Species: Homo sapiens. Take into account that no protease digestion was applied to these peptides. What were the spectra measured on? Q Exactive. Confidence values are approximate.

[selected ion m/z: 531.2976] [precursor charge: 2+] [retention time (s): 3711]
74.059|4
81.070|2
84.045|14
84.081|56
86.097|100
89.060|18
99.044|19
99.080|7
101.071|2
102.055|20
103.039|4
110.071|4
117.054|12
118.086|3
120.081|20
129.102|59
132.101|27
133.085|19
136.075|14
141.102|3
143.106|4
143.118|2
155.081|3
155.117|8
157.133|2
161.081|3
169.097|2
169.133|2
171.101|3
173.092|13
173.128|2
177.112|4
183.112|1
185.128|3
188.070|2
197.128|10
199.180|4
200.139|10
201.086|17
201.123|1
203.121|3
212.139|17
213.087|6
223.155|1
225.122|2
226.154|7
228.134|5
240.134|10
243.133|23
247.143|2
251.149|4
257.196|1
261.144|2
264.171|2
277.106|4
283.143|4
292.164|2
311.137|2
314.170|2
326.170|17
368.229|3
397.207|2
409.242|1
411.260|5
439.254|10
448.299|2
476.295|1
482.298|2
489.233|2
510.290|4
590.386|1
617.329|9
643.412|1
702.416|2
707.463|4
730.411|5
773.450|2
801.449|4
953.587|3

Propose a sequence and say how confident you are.
KYPDLIAEL [99%]

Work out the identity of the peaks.
imm E-18: 84.045
imm K-17: 84.081
imm L/I: 86.097
imm E: 102.055
y1: 132.101
imm Y: 136.075
y2-18: 243.133
y2: 261.144
a2: 264.171
b2: 292.164
y3-18: 314.170
PDL internal: 326.170
PDLI internal: 439.254
YPDL internal: 489.233
PDLIA internal: 510.290
b5: 617.329
a6: 702.416
b6: 730.411
a7: 773.450
b7: 801.449

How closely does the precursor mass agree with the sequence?
The mass error is +0.2 ppm, as the calculated m/z is 531.2975.

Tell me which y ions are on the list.
y1 and y2.

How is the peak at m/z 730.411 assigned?
That peak, m/z 730.411, is b6: the first 6 residues (KYPDLI), charge 1+.